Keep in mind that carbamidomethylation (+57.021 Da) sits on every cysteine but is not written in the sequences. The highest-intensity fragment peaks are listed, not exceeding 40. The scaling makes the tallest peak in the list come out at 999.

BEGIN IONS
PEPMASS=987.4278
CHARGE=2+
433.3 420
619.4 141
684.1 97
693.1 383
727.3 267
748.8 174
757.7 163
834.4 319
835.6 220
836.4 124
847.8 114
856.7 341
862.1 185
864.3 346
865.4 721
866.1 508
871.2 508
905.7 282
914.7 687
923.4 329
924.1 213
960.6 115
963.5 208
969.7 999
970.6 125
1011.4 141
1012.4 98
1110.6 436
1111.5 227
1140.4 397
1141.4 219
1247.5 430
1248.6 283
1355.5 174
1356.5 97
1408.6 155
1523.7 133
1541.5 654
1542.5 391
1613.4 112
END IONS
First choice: (ac)-SDSEEHHFESKADAGASK
Assignment confidence: 99%
Modified residues: acetylation on the N-terminus | Formula: C81H120N24O34 | Theoretical neutral mass: 1972.8399 Da | Mass error: +0.6 ppm | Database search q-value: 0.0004 | Observed mass: 1972.841 Da | Order not shown by the fragments: S1-D2, S3-E5, S10-K11, A12-D13, A14-A16
Assignments: y16++ = 865.4, b17++ = 914.7, b13 = 1541.5, b16++ = 871.2, y11 = 1110.6, y12 = 1247.5, y5 = 433.3, b9 = 1140.4, b13 M+1 = 1542.5, y13++ = 693.1, b7 = 864.3, y9 = 834.4, y12 M+1 = 1248.6, b6 = 727.3, y11 M+1 = 1111.5, y9 M+1 = 835.6, b9 M+1 = 1141.4, y10 = 963.5, b11 = 1355.5, b12-H2O = 1408.6, y7 = 619.4, b8 = 1011.4, b13-H2O = 1523.7, b8 M+1 = 1012.4, b11 M+1 = 1356.5, y13-H2O++ = 684.1

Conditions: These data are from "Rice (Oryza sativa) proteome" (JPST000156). Material from Oryza sativa was analysed. Sample details: material: undifferentiated cultured cells; extract: tryptic digest. Digestion of the proteins employed trypsin. For these measurements the instrument was LTQ Orbitrap. Fragment tolerance: 0.5 m/z.